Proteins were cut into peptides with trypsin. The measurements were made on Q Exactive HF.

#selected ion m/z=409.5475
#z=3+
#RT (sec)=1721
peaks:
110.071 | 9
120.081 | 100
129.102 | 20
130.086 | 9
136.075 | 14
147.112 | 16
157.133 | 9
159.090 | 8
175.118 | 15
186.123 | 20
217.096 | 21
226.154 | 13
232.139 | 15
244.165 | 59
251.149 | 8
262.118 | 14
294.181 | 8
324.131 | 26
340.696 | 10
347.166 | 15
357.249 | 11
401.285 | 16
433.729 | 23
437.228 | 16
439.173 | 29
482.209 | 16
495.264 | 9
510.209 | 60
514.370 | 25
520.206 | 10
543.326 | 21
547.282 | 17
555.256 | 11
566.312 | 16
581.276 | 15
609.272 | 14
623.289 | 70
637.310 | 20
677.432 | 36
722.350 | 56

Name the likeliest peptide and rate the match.
FNVADHWLPK (prob. 0.99)

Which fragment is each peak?
mz,ion
120.081,imm. F
510.209,int(ADHW)
244.165,y2
439.173,int(DHW)
324.131,int(ADH)
433.729,y7²⁺
543.326,y4
129.102,y1-H2O
437.228,int(HWL)
147.112,y1
262.118,b2
226.154,y2-H2O
357.249,y3
340.696,y5²⁺
110.071,imm. H
130.086,y1-NH3
159.090,imm. W

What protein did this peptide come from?
GST N-terminal domain-containing protein (PPAR00522_LOCUS17437, A0A7S0VEM9, Polytomella parva), residues 80 to 89.